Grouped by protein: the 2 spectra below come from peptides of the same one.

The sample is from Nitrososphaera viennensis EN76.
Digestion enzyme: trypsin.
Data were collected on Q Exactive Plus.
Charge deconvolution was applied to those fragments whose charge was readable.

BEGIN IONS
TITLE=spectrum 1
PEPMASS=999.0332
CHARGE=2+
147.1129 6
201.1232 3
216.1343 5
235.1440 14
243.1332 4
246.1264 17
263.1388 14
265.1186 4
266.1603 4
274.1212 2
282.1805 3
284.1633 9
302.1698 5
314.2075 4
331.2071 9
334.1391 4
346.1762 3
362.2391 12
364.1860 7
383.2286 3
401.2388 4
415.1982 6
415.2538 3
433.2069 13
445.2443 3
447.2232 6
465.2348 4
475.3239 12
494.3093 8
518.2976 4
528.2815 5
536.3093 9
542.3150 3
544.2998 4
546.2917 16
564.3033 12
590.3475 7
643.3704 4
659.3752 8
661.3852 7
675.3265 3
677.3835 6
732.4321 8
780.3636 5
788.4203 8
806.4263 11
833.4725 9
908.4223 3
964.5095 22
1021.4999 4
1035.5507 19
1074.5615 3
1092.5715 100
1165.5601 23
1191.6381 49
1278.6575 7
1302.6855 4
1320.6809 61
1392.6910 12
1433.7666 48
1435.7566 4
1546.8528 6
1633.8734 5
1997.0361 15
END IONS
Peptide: VYTSLLEVGAMTAADISKK (prob. 99%)
Ions assigned: y1 147.1129; y3 362.2391; y4 475.3239; y5 590.3475; y6 661.3852; y7 732.4321; y8 833.4725; y9 964.5095; y10 1035.5507; y11 1092.5715; y12 1191.6381; y13 1320.6809; y14 1433.7666; y15 1546.8528; y16 1633.8734; b2 263.1388; b3 364.1860; b5 564.3033; b6 677.3835; b7 806.4263; y6-H2O 643.3704; y11-H2O 1074.5615; b3-H2O 346.1762; b4-H2O 433.2069; b5-H2O 546.2917; b6-H2O 659.3752; b7-H2O 788.4203; a2 235.1440; a5 536.3093; int(SL) 201.1232; int(SK) 216.1343; int(LE) 243.1332; int(YT) 265.1186; int(TSL) 302.1698; int(SLL) 314.2075; int(TSLL) 415.2538; int(YTSL) 465.2348

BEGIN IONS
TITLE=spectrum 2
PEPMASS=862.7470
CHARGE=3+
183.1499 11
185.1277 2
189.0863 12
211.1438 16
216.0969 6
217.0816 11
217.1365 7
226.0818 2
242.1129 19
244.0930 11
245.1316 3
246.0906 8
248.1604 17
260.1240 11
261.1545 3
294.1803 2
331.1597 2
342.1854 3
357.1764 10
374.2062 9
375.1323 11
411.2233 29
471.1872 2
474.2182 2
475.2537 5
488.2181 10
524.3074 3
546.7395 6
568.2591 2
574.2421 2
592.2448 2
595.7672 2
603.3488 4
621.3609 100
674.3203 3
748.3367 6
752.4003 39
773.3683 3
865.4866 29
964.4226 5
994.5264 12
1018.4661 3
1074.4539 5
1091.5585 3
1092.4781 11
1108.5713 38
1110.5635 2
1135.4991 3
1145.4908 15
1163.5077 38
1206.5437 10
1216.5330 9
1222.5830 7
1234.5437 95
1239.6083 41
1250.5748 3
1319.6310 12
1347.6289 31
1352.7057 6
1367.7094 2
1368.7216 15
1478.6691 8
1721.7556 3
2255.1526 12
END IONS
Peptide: SENNFRESQAAIMNELMPIYTK (prob. 99%)
Ions assigned: y2 248.1604; y3 411.2233; y4 524.3074; y5 621.3609; y6 752.4003; y7 865.4866; y8 994.5264; y9 1108.5713; y10 1239.6083; y11 1352.7057; b2 217.0816; b6 748.3367; b9 1092.4781; b9²⁺ 546.7395; b10 1163.5077; b11 1234.5437; b12 1347.6289; b12²⁺ 674.3203; b13 1478.6691; b15 1721.7556; y5-H2O 603.3488; y10-NH3 1222.5830; b9-H2O 1074.4539; b10-H2O 1145.4908; b11-H2O 1216.5330; a2 189.0863; a11 1206.5437; a12 1319.6310; int(PI-CO) 183.1499; int(AI) 185.1277; int(PI) 211.1438; int(SQ) 216.0969; int(IM-CO) 217.1365; int(EN-H2O) 226.0818; int(EN) 244.0930; int(IM) 245.1316; int(MN) 246.0906; int(LMP) 342.1854; int(NEL) 357.1764; int(PIY) 374.2062; int(MNE) 375.1323; int(PIYT) 475.2537; int(IMNE) 488.2181

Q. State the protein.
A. Transcription regulator, TrmB (NVIE_007550, A0A060HHE0).

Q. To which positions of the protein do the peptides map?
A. VYTSLLEVGAMTAADISKK (8-26), SENNFRESQAAIMNELMPIYTK (73-94).

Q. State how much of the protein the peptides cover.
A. 41 of its 251 residues (16%).